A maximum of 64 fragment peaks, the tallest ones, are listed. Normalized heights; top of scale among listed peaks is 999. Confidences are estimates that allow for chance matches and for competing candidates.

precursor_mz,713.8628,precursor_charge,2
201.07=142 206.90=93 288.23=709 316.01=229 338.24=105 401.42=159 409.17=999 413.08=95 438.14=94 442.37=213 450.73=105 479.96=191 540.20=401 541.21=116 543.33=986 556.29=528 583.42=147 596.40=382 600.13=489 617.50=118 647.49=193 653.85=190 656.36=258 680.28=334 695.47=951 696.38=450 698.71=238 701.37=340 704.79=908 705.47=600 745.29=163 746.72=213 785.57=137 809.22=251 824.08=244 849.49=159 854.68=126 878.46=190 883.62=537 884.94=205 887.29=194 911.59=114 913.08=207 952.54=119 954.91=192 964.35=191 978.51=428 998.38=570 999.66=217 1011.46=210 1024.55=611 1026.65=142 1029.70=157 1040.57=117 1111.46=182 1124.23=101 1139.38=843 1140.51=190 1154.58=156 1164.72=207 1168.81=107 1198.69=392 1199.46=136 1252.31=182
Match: DISLDSE(+14.02)LHDLR [fairly high, 85%]
Mods: methylation on E7
Share of listed intensity explained: 40%
Bonds covered: 8 of 11
From protein: Thyroid receptor-interacting protein 11 (TRIP11, Q15643)
Species: Homo sapiens
Annotated peaks: 288.23 y2 +LR | 540.20 y4 +HD | 883.62 y7 +SE(+14.02)L | 442.37 y7(2+) | 998.38 y8 +D | 1111.46 y9 +L | 556.29 y9(2+) | 1198.69 y10 +S | 600.13 y10(2+) | 656.36 y11(2+) +I | 316.01 b3 +DIS | 887.29 b8 | 1024.55 b9 +H | 1139.38 b10 +D | 201.07 a2 | 704.79 precursor-18(2+) | 541.21 y4 13C | 1140.51 b10 13C

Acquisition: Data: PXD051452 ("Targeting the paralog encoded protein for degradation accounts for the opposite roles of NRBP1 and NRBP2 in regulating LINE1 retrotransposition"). The sample was taken from Homo sapiens. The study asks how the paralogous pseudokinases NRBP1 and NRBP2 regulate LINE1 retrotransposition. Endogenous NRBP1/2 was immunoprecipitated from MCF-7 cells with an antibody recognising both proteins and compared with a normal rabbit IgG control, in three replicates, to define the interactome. Conditions of this sample: strain: MCF-7; material: cells; extract: immunoprecipitate, in-gel trypsin digest. Proteolysis was carried out with trypsin. MS2 resolution: low (0.5 m/z tolerance).